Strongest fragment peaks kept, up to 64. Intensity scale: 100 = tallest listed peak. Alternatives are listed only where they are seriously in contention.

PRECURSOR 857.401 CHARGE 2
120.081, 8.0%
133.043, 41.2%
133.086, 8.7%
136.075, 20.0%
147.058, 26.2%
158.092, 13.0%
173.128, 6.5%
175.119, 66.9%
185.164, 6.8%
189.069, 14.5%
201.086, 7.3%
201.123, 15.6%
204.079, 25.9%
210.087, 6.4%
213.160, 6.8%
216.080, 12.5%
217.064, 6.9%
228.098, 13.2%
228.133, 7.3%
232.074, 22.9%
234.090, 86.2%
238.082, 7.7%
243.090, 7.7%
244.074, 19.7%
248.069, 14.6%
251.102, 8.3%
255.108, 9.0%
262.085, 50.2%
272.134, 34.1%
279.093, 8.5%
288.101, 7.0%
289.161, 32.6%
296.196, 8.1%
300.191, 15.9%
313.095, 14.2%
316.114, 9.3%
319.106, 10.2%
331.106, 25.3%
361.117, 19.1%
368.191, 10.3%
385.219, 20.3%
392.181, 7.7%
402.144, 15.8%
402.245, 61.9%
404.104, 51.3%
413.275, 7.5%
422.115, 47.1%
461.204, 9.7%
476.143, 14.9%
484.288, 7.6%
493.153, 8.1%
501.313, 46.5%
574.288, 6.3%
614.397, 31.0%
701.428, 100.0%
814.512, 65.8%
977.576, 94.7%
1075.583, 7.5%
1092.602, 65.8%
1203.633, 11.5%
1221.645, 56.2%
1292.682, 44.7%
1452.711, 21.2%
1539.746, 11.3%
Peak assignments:
175.119: y1+ +R
289.161: y2+ +N
402.245: y3+ +L
501.313: y4+ +V
614.397: y5+ +L
701.428: y6+ +S
814.512: y7+ +L
977.576: y8+ +Y
1092.602: y9+ +D
1221.645: y10+ +E
1292.682: y11+ +A
1452.711: y12+ +C[Carbamidomethyl]
1539.746: y13+ +S
262.085: b2+ +[Carbamyl]-MS
422.115: b3+ +C[Carbamidomethyl]
493.153: b4+ +A
158.092: y1-NH3+
272.134: y2-NH3+
385.219: y3-NH3+
484.288: y4-NH3+
1075.583: y9-NH3+
1203.633: y10-H2O+
244.074: b2-H2O+
404.104: b3-H2O+
147.058: a1+
234.090: a2+
173.128: int(LS-CO)
185.164: int(LV-CO)
201.086: int(AE)
201.123: int(LS)
204.079: int(C[Carbamidomethyl]A-CO)
213.160: int(LV)
228.133: int(LN)
232.074: int(C[Carbamidomethyl]A)
248.069: int(SC[Carbamidomethyl])
300.191: int(SLV)
316.114: int(AED)
319.106: int(SC[Carbamidomethyl]A)
361.117: int(C[Carbamidomethyl]AE)
392.181: int(DYL)
413.275: int(LSLV)
476.143: int(C[Carbamidomethyl]AED)
133.043: imm C(cam)
136.075: imm Y
Peptide call: [Carbamyl]-MSC[Carbamidomethyl]AEDYLSLVLNR
How sure: 85%
Other possibilities: -
Elemental formula: C71H116N20O25S2 | Explained intensity: 87% | Backbone bonds with an ion: 13 of 13 | Protein: Albumin (ALB, A0A6I9IHM8) | Position in protein: 469-482 | Protein's organism: Vicugna pacos | Precursor neutral mass: 1712.787 Da

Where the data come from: Species of origin: Vicugna pacos. Sample details: material: follicular fluid; time: preovulatory (7-9 mm follicles). Digestion: trypsin. Instrument = Q Exactive; fragmentation = HCD.